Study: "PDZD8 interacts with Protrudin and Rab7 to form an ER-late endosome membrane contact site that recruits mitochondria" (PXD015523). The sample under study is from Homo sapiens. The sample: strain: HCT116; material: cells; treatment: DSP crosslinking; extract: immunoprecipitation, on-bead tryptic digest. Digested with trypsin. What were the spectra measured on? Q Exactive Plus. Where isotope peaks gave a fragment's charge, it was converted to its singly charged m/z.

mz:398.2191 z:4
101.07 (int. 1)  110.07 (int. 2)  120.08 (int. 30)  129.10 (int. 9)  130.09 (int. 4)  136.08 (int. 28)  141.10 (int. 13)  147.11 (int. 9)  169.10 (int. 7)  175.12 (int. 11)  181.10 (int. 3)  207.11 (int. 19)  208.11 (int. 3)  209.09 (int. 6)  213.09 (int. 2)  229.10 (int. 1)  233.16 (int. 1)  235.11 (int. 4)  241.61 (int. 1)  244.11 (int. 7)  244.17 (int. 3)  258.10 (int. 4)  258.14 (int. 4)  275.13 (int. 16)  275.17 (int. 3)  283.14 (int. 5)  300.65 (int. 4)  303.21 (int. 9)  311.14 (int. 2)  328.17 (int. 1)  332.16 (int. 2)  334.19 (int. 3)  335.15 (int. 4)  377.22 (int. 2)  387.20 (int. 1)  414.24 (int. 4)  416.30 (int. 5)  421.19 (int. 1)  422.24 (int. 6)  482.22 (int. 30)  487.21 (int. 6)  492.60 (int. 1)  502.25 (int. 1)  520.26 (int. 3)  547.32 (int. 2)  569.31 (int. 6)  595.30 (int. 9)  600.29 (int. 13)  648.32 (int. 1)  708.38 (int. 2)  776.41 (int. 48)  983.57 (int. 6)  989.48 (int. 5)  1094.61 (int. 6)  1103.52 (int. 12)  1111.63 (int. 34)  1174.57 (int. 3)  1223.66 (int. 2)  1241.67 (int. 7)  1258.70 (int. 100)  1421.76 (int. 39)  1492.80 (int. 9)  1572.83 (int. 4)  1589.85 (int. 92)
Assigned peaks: 101.07 immonium Q; 120.08 immonium F; 136.08 immonium Y; 141.10 a2; 169.10 b2; 175.12 y1; 207.11 internal AY-CO; 235.11 internal AY; 244.17 y4²⁺; 283.14 internal YF-CO; 303.21 y2; 311.14 internal YF; 332.16 b3; 414.24 y7²⁺; 416.30 y3; 547.32 y9-H2O²⁺; 595.30 internal YFQR; 708.38 b12²⁺; 983.57 y8; 989.48 b8; 1094.61 y9-NH3; 1103.52 b9; 1111.63 y9; 1174.57 b10; 1241.67 y10-NH3; 1258.70 y10; 1421.76 y11; 1492.80 y12; 1589.85 precursor
Call: PAYFQRPENALKR
Posterior probability: 0.99
Chemical formula: C72H112N22O19 | Calculated mass: 1588.8474 Da | Precursor mass error: -0.1 ppm | Intensity explained: 69% | Bond coverage: 11 of 12 | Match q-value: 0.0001 | Protein's organism: Homo sapiens | Precursor neutral mass: 1588.847 Da